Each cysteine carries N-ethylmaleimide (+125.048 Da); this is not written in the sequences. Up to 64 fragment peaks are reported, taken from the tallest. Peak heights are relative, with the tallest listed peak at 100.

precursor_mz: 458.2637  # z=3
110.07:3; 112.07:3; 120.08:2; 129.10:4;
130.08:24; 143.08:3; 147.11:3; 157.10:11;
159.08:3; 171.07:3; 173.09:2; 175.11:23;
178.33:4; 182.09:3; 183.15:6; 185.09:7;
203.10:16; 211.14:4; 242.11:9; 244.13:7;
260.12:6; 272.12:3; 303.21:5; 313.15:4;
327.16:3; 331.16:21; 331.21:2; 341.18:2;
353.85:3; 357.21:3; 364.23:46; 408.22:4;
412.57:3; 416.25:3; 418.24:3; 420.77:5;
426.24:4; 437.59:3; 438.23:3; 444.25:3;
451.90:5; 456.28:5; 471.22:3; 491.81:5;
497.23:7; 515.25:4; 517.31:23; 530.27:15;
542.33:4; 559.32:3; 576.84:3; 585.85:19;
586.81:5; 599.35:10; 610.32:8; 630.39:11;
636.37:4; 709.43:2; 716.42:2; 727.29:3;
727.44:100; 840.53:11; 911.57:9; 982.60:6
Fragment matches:
ion	m/z
y(1)	147.11
y(2)	303.21
y(3)	418.24
y(4)	517.31
y(5)	630.39
y(6)	727.44
y(6) 2+	364.23
y(7)	840.53
y(7) 2+	420.77
y(8)	911.57
y(8) 2+	456.28
y(9)	982.60
y(9) 2+	491.81
y(10) 2+	542.33
y(11) 2+	585.85
y(12) 2+	636.37
b(2)	203.10
y(1)-H2O	129.10
y(1)-NH3	130.08
y(6)-H2O	709.43
y(11)-H2O 2+	576.84
b(2)-H2O	185.09
b(3)-H2O	272.12
b(6)-H2O	515.25
a(2)	175.11
internal-AA	143.08
internal-TA	173.09
internal-LP-CO	183.15
internal-LP	211.14
internal-STA-H2O	242.11
internal-TAA	244.13
internal-STA	260.12
internal-STAA	331.16
internal-TAAL	357.21
Putative peptide: TTSTAALPLVDRK, 0.99
Molecular formula: C59H105N17O20 | Explained intensity: 76% | Precursor neutral mass: 1371.769 Da | Stretches of unproven order: none

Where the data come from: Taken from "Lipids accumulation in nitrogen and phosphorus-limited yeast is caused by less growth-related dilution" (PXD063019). Species listed for the study: Yarrowia lipolytica and Rhodotorula toruloides. Conditions of this sample: strain: IFO0880; material: cells; method: label-free data-dependent acquisition, Orbitrap Fusion Lumos. Cleavage enzyme: trypsin. Frag. method: HCD.